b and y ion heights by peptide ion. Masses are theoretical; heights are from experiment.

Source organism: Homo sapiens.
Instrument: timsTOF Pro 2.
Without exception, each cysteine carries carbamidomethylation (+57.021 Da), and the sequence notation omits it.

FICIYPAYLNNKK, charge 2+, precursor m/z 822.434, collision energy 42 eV
#1 261.16 [27] [b2]
#2 389.25 [34] [y3]
#3 421.19 [100] [b3]
#4 503.29 [10] [y4]
#5 534.27 [22] [b4]
#6 616.38 [32] [y5]
#7 697.34 [29] [b5]
#8 779.44 [45] [y6]
#9 850.48 [22] [y7]
#10 947.53 [69] [y8]
#11 1110.59 [67] [y9]
#12 1223.68 [34] [y10]
#13 1383.71 [18] [y11]

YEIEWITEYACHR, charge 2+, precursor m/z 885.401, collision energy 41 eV
#1 293.11 [63] [b2]
#2 312.18 [82] [y2]
#3 406.20 [34] [b3]
#4 472.21 [21] [y3]
#5 535.24 [57] [b4]
#6 543.25 [72] [y4]
#7 706.31 [100] [y5]
#8 721.32 [25] [b5]
#9 834.40 [52] [b6]
#10 835.35 [27] [y6]
#11 935.45 [31] [b7]
#12 936.40 [54] [y7]
#13 1049.48 [47] [y8]
#14 1064.49 [36] [b8]
#15 1227.56 [21] [b9]
#16 1235.56 [46] [y9]
#17 1364.61 [51] [y10]
#18 1458.62 [13] [b11]
#19 1595.68 [28] [b12]

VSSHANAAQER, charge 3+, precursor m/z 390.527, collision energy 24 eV
#1 369.68 [65] [b8²⁺]
#2 432.22 [54] [y3]
#3 448.72 [45] [y8²⁺]
#4 482.24 [32] [b5]
#5 492.24 [25] [y9²⁺]
#6 503.26 [50] [y4]
#7 574.29 [16] [y5]
#8 667.32 [48] [b7]
#9 688.34 [49] [y6]
#10 759.37 [100] [y7]
#11 896.43 [27] [y8]